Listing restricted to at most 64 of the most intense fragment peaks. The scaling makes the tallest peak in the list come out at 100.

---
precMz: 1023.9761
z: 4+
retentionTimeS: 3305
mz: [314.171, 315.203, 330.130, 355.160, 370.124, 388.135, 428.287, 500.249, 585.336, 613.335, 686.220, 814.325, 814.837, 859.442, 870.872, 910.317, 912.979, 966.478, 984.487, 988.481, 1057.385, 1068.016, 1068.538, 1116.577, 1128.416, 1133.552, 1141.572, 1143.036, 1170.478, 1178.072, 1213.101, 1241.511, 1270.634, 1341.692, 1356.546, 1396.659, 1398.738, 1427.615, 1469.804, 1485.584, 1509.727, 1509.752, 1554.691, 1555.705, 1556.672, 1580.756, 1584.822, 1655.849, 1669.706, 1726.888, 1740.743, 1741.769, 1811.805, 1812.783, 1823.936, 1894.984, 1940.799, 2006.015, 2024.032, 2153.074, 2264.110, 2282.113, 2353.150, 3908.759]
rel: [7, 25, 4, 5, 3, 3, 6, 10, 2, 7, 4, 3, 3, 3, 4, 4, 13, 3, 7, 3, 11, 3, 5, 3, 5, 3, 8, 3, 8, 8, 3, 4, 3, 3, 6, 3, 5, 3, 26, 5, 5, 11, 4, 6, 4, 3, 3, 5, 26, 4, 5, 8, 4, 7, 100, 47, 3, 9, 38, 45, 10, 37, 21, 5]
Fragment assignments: b3 314.171, y3 315.203, AEE internal 330.130, PAAD internal 355.160, EEE-H2O internal 370.124, EEE internal 388.135, y4 428.287, b4 500.249, a5 585.336, b5 613.335, y9 859.442, b16^2 870.872, b8-H2O 966.478, b8 984.487, y10 988.481, y22-H2O^2 1068.016, y22-NH3^2 1068.538, y11 1116.577, y23^2 1141.572, y14 1398.738, y15 1469.804, b14 1554.691, b14 iso1 1555.705, y16 1584.822, y17 1655.849, b15 1669.706, y18 1726.888, b16 1740.743, b17 1811.805, y19 1823.936, y20 1894.984, b18 1940.799, y21-H2O 2006.015, y21 2024.032, y22 2153.074, y23-H2O 2264.110, y23 2282.113, y24 2353.150, y38 3908.759
Proposed peptides:
- AIEWLFSHPDDDGADAAEEEAPAADAGPKKEAGSSELPAK (secure, 99%)
Molecular formula: C177H266N46O66; Error: -2.9 ppm; Explained intensity: 80%; Bond coverage: 23 of 39; Organism: Sordaria macrospora

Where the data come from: The sample analysed here came from Sordaria macrospora. The sample: strain: R19027 (wild type); genotype: wild type; genome: PRJNA391581; material: mycelium; time: 7 days; medium: BMM liquid medium; method: trypsin digestion, pH 8. Enzymatic digestion was performed using trypsin.